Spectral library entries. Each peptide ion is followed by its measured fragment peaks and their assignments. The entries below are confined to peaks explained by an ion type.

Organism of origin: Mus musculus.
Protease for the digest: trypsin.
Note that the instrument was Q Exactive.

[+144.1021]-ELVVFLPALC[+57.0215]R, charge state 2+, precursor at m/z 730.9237
120.081	20	immonium F
133.043	6	immonium C(cam)
141.102	5	int(PA-CO)
145.109	30	cleaved tag
158.092	9	y1-NH3
169.097	18	int(PA)
175.119	49	y1
213.159	7	int(LV)
246.157	33	a1
247.144	8	int(VF)
274.122	8	int(LC[+57.0215])
274.152	82	b1
282.181	19	int(LPA)
312.228	7	int(LVV)
318.123	19	y2-NH3
335.149	7	y2
346.212	5	int(VVF)
359.241	12	a2
387.236	100	b2
429.250	4	int(FLPA)
431.206	12	y3-NH3
442.212	9	int(PALC[+57.0215])
448.232	5	y3
458.309	29	a3
486.305	93	b3
519.271	4	y4
557.377	6	a4
585.373	42	b4
599.297	42	y5-NH3
616.324	67	y5
712.376	7	y6-NH3
876.476	81	y7
975.544	93	y8
1074.613	47	y9
1187.697	40	y10
Chance of being right: 99%